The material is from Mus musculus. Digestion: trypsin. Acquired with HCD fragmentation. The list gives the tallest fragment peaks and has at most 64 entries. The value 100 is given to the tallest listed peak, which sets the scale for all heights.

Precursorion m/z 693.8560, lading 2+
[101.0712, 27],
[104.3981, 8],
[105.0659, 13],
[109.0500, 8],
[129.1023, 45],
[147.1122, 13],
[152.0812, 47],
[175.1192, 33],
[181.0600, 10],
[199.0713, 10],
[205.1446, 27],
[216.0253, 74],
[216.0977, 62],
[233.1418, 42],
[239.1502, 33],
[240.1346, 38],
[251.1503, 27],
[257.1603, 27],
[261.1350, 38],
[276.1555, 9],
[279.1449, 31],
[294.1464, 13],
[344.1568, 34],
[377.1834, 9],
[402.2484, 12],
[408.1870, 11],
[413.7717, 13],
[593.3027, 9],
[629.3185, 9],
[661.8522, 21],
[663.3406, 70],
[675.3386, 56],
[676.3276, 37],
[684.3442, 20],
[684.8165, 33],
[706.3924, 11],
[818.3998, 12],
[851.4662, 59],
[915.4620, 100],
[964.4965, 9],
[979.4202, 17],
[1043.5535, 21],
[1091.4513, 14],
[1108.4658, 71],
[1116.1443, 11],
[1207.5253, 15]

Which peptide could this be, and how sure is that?
SQQKPPQGIEM[Oxidation]K
Assignment confidence: confident, 99%
Runners-up: none in contention

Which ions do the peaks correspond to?
| m/z | ion |
|---|---|
| 101.0712 | imm(Q) |
| 129.1023 | y1-H2O+ |
| 147.1122 | y1+ |
| 199.0713 | b2-NH3+ |
| 216.0977 | b2+ |
| 294.1464 | y2+ |
| 344.1568 | b3+ |
| 593.3027 | y5+ |
| 661.8522 | parent-CH4SO++ |
| 818.3998 | y7+ |
| 851.4662 | y8-CH4SO+ |
| 915.4620 | y8+ |
| 1043.5535 | y9+ |

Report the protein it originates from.
Phosphoacetylglucosamine mutase (Pgm3, Q9CYR6), residues 256 to 267.